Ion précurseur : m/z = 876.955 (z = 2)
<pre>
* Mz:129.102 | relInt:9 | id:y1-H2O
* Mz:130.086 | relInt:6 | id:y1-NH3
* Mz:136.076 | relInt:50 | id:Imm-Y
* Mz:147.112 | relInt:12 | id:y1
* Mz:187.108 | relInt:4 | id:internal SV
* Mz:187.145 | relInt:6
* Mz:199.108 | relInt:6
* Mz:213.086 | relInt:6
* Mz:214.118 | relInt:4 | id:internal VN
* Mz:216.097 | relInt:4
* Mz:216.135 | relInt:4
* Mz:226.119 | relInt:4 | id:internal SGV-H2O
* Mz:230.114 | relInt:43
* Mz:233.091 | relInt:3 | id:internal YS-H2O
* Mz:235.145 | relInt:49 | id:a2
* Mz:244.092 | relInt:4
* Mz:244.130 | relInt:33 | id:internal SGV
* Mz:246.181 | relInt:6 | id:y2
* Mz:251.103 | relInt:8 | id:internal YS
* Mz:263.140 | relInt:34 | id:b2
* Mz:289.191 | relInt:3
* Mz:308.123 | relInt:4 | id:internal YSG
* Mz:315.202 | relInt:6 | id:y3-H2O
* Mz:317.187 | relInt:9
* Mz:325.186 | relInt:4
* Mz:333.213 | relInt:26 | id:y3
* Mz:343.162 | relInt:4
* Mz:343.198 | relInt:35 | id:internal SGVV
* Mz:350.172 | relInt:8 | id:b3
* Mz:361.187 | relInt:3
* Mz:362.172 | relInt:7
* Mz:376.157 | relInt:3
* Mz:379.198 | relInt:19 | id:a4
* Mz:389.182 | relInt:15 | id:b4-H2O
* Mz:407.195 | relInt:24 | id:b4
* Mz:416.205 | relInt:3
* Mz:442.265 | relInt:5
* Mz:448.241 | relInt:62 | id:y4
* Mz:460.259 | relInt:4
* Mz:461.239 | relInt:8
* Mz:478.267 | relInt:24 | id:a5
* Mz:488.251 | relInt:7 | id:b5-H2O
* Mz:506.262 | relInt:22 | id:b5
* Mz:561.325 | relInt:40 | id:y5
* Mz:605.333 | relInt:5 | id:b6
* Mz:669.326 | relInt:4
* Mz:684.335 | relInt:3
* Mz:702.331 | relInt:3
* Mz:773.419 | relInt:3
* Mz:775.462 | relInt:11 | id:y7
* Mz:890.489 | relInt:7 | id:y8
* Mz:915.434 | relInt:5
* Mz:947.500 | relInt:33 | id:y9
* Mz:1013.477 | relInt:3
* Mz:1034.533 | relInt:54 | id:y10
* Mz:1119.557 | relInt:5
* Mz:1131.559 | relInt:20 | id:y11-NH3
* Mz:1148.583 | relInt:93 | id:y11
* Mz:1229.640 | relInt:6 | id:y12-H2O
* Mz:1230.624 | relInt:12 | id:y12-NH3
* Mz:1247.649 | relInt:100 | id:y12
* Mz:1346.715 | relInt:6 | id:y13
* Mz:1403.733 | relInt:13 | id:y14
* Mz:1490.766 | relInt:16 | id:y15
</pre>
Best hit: VYSGVVNSGDTILN[Deamidated]SVK (near certain, 99%)
PTMs: deamidation on N14
Bond coverage: 14 of 16
Precursor neutral mass: 1751.895 Da

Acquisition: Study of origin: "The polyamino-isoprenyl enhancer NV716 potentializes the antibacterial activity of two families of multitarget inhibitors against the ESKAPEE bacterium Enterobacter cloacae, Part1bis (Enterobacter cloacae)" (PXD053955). The biological material was derived from Enterobacter cloacae. Recorded for this sample: strain: ATCC 23355; material: cell lysate; extract: streptavidin enrichment of click-labelled proteins. The protease used was trypsin. The mass spectrometer was Q Exactive Plus. Fragments with a clear isotope pattern were recalculated as singly charged ions.